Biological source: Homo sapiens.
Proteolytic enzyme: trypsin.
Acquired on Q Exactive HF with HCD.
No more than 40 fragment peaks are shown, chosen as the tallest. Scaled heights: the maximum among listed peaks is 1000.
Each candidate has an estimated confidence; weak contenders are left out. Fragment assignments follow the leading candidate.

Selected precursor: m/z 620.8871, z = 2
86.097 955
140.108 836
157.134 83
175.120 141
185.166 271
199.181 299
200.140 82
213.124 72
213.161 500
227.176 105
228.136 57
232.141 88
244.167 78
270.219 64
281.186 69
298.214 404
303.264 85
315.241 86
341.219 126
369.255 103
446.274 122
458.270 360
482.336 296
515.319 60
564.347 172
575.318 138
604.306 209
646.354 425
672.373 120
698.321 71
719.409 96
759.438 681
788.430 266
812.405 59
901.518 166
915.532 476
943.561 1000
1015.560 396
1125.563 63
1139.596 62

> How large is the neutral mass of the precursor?
With 1.00728 as the proton mass, (m/z − 1.00728) × 2 = 1239.760 Da.

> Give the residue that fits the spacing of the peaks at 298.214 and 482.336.
The observed gap, 184.122, agrees with the residue mass of lysine (K) with propionylation, 184.121.

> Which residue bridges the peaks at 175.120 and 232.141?
Observed difference: 57.021. Matching residue: glycine (G). Residue mass: 57.021.

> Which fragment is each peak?
L/I immonium: 86.10
y1: 175.12
y2: 232.14
a2: 270.22
b2-NH3: 281.19
b2: 298.21
y4: 446.27
b3: 482.34
y9^2: 564.35
y5: 575.32
y6: 646.35
y7: 759.44
y8: 943.56

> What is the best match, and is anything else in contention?
LK(+56.03)K(+56.03)LAETLGR
Match confidence: 90%
Other candidates: -

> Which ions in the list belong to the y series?
y1, y2, y4, y5, y6, y7, y8 and y9.

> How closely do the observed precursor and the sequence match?
Calc. m/z 620.8848, error +3.7 ppm.